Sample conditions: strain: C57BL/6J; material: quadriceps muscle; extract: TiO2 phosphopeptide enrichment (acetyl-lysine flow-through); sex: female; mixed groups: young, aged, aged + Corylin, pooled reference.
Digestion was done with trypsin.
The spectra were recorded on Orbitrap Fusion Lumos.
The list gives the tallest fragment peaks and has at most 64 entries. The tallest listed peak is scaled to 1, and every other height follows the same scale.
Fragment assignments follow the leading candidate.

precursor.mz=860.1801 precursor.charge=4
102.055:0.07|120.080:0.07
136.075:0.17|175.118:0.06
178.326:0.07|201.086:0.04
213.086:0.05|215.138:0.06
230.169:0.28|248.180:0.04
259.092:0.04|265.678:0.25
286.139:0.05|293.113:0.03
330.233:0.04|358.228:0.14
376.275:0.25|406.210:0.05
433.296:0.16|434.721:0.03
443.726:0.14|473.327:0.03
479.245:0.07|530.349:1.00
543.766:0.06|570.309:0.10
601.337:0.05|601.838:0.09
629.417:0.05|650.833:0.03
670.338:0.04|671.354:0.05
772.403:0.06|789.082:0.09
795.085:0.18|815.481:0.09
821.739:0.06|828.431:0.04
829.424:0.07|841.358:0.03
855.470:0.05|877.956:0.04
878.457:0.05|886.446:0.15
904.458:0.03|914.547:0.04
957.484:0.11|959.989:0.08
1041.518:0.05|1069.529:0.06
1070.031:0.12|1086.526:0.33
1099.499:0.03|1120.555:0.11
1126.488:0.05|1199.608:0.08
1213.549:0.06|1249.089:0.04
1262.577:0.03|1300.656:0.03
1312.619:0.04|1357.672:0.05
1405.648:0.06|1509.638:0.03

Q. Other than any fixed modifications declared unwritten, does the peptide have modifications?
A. Affirmative: a TMT 6/10/11-plex tag on the N-terminus, phosphorylation on Y17 and a TMT 6/10/11-plex tag on K27.

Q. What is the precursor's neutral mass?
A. Applying (m/z − 1.00728) × 4 yields 3436.691 Da.

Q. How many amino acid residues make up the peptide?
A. 27 residues in total.

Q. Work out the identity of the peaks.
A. 376.275 [y1]; 433.296 [y2]; 530.349 [y3]; 265.678 [y3 2+]; 629.417 [y4]; 815.481 [y6]; 914.547 [y7]; 877.956 [y13 2+]; 1069.529 [y16 2+]; 358.228 [b1]; 570.309 [b3]; 671.354 [b4]; 772.403 [b5]; 829.424 [b6]; 886.446 [b7]; 957.484 [b8]; 1086.526 [b9]; 1199.608 [b10]; 1300.656 [b11]; 1357.672 [b12]; 1262.577 [b20 2+]; 330.233 [a1]; 201.086 [int AE]; 213.086 [int PD]; 215.138 [int IT]; 286.139 [int VGE]; 102.055 [Imm-E]; 136.075 [Imm-Y]; 230.169 [whole tag]; 878.457 [y13 2+ iso1]; 1070.031 [y16 2+ iso1]

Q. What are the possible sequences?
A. (+229.16)-QPDTTGGAEITGYYVNY(+79.97)REVVGEVPGK(+229.16)
Estimated confidence: 0.90
Alternative assignments: (+229.16)-QPDTTGGAEITGYY(+79.97)VNYREVVGEVPGK(+229.16) (0.05)

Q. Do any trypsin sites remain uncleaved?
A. 1 skipped, after R18.

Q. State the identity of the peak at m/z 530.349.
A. The signal at m/z 530.349 corresponds to y3, namely the last 3 residues (PGK), charge 1+.